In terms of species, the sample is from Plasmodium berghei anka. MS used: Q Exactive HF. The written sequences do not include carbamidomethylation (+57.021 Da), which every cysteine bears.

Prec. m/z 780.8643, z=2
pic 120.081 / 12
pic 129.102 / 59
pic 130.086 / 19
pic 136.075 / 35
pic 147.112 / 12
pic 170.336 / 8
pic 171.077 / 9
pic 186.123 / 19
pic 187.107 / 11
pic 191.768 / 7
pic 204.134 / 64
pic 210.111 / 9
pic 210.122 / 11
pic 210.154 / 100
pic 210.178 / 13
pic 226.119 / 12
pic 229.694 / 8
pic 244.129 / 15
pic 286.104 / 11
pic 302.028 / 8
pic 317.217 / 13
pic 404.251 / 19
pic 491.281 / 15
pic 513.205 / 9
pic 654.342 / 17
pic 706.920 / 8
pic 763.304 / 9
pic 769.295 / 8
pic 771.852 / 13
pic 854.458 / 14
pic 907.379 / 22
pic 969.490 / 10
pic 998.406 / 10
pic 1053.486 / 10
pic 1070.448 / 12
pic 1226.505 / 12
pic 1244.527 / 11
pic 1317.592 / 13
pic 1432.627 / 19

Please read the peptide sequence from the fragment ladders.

The precursor ion (m/z 780.8643, charge 2+) has a neutral mass of 1559.714 Da.

y ladder, starting at 19.018 for water plus a proton, read from the C-terminus:
y1 147.112: +128.094 = K
y2 204.134: +57.022 = G
y3 317.217: +113.083 = L/I
y4 404.251: +87.034 = S
y5 491.281: +87.030 = S
y6 654.342: +163.061 = Y
y8 854.458: +200.116 = a gap (could be L/I + S, or T + V, in either order)
y9 969.490: +115.032 = D
y 1317.592: +348.102 = an open gap
y 1432.627: +115.035 = D
Subtract the last y ion from the whole peptide (MH+): 128.09 = K

b ions, from the N-terminus, starting at a proton (1.007):
b2 244.129: +243.122 = a gap (could be D + K, or R + S, in either order)
b 907.379: +663.250 = an open gap
b 1070.448: +163.069 = Y
b 1244.527: +174.079 = possibly S + S
MH+ less water exceeds the last b ion by 298.18, corresponding to an open gap

Putting the steps together: KD<348.102>D<200.116>YSSLGK. This is not a full sequence. L is written for L/I.

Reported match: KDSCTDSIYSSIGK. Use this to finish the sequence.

348.102 = SC[Carbamidomethyl]T (calculated 348.110)
200.116 = SI (calculated 200.116)
Total: 1559.714 Da calculated, 1559.714 Da from the precursor.

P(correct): 0.99
Labelled peaks:
129.10 y1-H2O+
130.09 y1-NH3+
136.08 imm. Y
147.11 y1+
186.12 y2-H2O+
187.11 y2-NH3+
204.13 y2+
226.12 b2-H2O+
244.13 b2+
317.22 y3+
404.25 y4+
491.28 y5+
654.34 y6+
771.85 p-H2O++
854.46 y8+
907.38 b8+
969.49 y9+
1070.45 b9+
1226.51 b11-H2O+
1244.53 b11+
1317.59 y12+
1432.63 y13+